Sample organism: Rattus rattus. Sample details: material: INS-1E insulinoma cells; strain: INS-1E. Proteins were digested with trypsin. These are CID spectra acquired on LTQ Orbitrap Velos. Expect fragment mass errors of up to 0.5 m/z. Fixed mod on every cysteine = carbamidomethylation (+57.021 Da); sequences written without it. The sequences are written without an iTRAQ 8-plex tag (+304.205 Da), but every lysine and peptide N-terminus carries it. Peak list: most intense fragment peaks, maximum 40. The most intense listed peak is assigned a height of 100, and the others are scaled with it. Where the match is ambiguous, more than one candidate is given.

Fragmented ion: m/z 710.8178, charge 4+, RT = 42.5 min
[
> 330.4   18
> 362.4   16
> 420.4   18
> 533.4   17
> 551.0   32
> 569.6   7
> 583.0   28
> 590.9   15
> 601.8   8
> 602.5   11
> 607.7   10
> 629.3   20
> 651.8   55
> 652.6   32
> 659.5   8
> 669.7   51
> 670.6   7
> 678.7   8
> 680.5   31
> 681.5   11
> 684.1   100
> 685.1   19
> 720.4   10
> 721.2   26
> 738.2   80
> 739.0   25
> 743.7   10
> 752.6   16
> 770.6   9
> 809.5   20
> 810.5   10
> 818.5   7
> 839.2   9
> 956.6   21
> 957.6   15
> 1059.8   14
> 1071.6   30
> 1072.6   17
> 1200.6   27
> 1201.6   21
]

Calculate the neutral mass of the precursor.
M = (m/z − 1.00728) × 4 = 2839.242 Da.

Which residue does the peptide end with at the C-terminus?
The residue is arginine (R).

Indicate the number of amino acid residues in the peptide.
20 residues in total.

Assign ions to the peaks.
y4 at 420.4, y5 +I at 533.4, y6 +F at 680.5, y7 +E at 809.5, y8 +F at 956.6, y9 +D at 1071.6, y10 +E at 1200.6, y11(2+) +H at 669.7, y12(2+) +H at 738.2, y14(2+) +SD at 839.2, y17(2+) +YYD at 1059.8, b3(2+) +RM(ox)D at 362.4, b6(2+) +YYD at 583.0, b8(2+) +SD at 684.1, b9(2+) +H at 752.6, b11(3+) +HE at 590.9, b12(3+) +D at 629.3, b14(3+) +FE at 721.2, y6 M+1 at 681.5, y7 M+1 at 810.5, y8 M+1 at 957.6, y9 M+1 at 1072.6, y10 M+1 at 1201.6

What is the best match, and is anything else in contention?
RM(ox)DYYDSDHHEDFEFISGTR (very high)